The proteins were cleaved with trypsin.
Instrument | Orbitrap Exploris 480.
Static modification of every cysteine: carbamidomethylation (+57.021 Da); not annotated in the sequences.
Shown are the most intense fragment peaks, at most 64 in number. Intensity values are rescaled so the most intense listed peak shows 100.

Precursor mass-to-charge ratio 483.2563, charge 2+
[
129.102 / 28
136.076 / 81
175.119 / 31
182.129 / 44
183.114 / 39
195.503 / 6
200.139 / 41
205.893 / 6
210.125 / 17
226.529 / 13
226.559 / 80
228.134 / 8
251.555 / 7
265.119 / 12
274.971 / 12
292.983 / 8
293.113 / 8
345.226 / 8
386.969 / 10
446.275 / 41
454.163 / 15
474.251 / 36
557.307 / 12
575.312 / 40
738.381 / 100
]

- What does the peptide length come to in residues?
  8 residues in total.

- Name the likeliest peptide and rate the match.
  #1 QVYETAVR	confident

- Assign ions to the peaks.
  738.381  y6
136.076  immonium Y
446.275  y4
200.139  a2
575.312  y5
474.251  parent-H2O++
175.119  y1
210.125  b2-H2O
557.307  y5-H2O
265.119  internal YE-CO
228.134  b2
293.113  internal YE
345.226  y3

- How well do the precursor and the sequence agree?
  Since the calculated m/z is 483.2562, the error works out to +0.3 ppm.

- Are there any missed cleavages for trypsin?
  No.

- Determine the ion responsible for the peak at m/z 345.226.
  The signal at m/z 345.226 corresponds to y3, namely the last 3 residues (AVR), charge 1+.

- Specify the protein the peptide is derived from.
  Pre-mRNA-splicing factor CLF1 (FOMPIDRAFT_1026325, S8DKH7, Fomitopsis schrenkii), residues 371 to 378; the same sequence is also encoded elsewhere (other genes: 1).